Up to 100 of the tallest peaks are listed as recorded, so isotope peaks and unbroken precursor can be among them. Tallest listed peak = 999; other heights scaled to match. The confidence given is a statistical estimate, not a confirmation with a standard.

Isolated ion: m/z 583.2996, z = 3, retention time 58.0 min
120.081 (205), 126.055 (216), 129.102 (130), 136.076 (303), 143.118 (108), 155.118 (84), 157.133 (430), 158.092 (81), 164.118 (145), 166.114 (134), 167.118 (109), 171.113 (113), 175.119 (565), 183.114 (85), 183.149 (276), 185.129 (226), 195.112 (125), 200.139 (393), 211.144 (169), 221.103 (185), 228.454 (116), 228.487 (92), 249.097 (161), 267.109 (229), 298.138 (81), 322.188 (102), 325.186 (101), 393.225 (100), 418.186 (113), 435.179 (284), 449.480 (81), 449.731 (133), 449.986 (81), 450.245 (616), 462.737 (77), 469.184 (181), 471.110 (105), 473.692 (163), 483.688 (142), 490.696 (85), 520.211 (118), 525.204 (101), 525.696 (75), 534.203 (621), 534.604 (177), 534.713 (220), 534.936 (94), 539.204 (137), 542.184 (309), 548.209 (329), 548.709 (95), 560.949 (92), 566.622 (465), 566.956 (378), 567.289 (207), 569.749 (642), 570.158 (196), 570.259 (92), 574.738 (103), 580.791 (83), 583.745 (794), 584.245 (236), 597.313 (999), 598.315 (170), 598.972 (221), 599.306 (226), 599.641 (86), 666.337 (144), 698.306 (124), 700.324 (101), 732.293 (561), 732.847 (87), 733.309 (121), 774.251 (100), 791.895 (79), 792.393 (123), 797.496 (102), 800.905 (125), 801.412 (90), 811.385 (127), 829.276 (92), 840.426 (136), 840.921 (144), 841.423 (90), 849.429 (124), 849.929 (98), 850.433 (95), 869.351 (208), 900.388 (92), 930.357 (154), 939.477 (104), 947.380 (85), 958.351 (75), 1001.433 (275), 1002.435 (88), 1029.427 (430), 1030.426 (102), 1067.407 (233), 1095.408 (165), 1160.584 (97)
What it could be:
  ALVAYYQKYVDEASK: probable
PTMs: none
Chemical formula: C81H122N18O25
Monoisotopic mass: 1746.8829 Da
Mass error: -3.4 ppm
Matched intensity: 8%
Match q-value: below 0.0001
Protein match: Small ribosomal subunit protein uS9 (RPS16, P62249)
Position in protein: 91-105
Protein's organism: Homo sapiens
Stretches of unproven order: A1-L2, A4-Q7, Y9-K15
Fragment assignments: y1-H2O (129.102), imm Y (136.076), a2 (157.133), b2 (185.129), y12^2 (732.847), b7-NH3 (792.393), y7 (811.385), y8 (939.477)

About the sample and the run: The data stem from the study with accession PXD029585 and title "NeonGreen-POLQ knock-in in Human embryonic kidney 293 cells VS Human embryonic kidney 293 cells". Sampled organism(s): Homo sapiens. The protease here was trypsin. Precursors were fragmented using HCD; instrument: Orbitrap Exploris 480.